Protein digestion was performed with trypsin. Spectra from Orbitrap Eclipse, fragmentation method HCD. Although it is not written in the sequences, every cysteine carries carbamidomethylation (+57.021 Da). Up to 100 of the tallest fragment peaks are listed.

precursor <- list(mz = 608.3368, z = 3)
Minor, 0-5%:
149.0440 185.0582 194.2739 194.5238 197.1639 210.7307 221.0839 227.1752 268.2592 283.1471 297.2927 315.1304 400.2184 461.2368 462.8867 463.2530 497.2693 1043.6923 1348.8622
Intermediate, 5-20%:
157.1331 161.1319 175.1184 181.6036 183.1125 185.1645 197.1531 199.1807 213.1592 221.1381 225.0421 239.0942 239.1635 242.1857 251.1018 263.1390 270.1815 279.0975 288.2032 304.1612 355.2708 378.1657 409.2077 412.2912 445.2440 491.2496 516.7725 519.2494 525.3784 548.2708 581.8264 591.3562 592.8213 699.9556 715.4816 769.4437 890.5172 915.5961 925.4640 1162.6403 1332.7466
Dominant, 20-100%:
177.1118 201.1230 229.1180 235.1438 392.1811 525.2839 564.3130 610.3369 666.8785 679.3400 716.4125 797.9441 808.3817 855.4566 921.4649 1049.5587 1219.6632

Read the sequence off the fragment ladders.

The precursor m/z of 608.3368 at charge 3+ translates to a neutral mass of 1821.989 Da.

Reading from the C-terminal end, the y series starts at water plus a proton (19.018):
y1 175.1184: +156.1006 = R
y2 304.1612: +129.0428 = E
y4 564.3130: +260.1518 = a gap (could be F + L/I, in either order)
y5 679.3400: +115.0270 = D
y6 808.3817: +129.0417 = E
y7 921.4649: +113.0832 = L/I
y8 1049.5587: +128.0938 = K
y9 1162.6403: +113.0816 = L/I
y10 1219.6632: +57.0229 = G
y11 1332.7466: +113.0834 = L/I
Final y -> MH+: 490.25 = a stretch of undetermined residues

b series read N-terminus first; origin at a proton (1.007):
b2 229.1180: +228.1107 = a gap (could be D + L/I, or E + V, or M + P, in either order)
b3 392.1811: +163.0631 = Y
b4 491.2496: +99.0685 = V

From these steps alone: [gap 228.1107]YVLGLKLED[gap 260.1518]ER. Each L may be isoleucine.

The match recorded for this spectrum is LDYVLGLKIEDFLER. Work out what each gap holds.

228.1107: LD, 228.111 by calculation
260.1518: FL, 260.152 by calculation
Total: 1821.988 Da calculated, 1821.989 Da from the precursor.

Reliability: high
Identified fragments: y7 at 921.4649, y11^2+ at 666.8785, y6 at 808.3817, y4 at 564.3130, y13^2+ at 797.9441, y8 at 1049.5587, y14^2+ at 855.4566, y10^2+ at 610.3369, y10 at 1219.6632, b3 at 392.1811, y12^2+ at 716.4125, b2 at 229.1180, internal YV-CO at 235.1438, a2 at 201.1230, y8^2+ at 525.2839, y5 at 679.3400, y1 at 175.1184, internal YV at 263.1390, internal DY at 279.0975, y11 at 1332.7466, internal LGLK at 412.2912, internal LK at 242.1857, internal DYV at 378.1657, b4 at 491.2496, y9 at 1162.6403, y8-NH3^2+ at 516.7725, internal VLG at 270.1815, y9^2+ at 581.8264, internal VL-CO at 185.1645, internal DY-CO at 251.1018, internal VL at 213.1592, y2 at 304.1612, internal LKI at 355.2708, y7^2+ at 461.2368, a4 at 463.2530, y3-NH3 at 400.2184